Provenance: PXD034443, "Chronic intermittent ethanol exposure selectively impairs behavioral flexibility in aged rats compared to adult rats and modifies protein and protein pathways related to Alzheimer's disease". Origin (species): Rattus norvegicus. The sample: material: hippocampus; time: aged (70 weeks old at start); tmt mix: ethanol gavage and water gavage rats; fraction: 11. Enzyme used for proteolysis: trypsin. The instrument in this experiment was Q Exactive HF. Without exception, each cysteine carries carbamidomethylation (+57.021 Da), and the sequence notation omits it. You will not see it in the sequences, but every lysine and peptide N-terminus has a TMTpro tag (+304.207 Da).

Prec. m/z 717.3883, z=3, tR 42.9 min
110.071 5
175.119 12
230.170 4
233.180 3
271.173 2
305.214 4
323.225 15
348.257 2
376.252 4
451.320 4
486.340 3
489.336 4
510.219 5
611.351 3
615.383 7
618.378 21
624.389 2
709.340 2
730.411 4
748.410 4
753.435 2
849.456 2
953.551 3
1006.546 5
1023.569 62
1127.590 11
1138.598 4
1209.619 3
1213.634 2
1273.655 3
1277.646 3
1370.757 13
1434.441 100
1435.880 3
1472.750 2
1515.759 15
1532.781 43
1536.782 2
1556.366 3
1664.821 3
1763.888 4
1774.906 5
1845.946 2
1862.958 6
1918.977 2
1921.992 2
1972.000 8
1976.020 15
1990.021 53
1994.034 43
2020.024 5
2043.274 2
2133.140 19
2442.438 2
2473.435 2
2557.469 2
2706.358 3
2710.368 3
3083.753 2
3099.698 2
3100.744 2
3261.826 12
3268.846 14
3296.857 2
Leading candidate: ALEPPAEDHRDEVVLR
Estimated probability: 0.99
Chemical formula: C87[13C]7H153N25[15N]2O30 | Calculated monoisotopic mass: 2149.1452 Da | Precursor mass error: -1.0 ppm | Bonds covered: 11 of 15 | From protein: Rho GTPase activating protein 23 (Arhgap23, F1M2D4) | Location: 506-521 | Species: Rattus norvegicus | Neutral mass: 2149.143 Da | Residues the ladder does not order: P4-E7, H9-R10
Interpreted peaks: 110.071: H immonium | 175.119: y1 | 271.173: y2-NH3 | 305.214: intact tag | 348.257: a1 | 376.252: b1 | 486.340: y4 | 489.336: b2 | 510.219: internal PPAED | 615.383: y5 | 618.378: b3 | 730.411: y6 | 1006.546: y8-NH3 | 1023.569: y8 | 1127.590: b8 | 1138.598: y9 | 1515.759: y13-NH3 | 1532.781: y13 | 1664.821: b12 | 1763.888: b13 | 1774.906: y15 | 1845.946: b14-NH3 | 1862.958: b14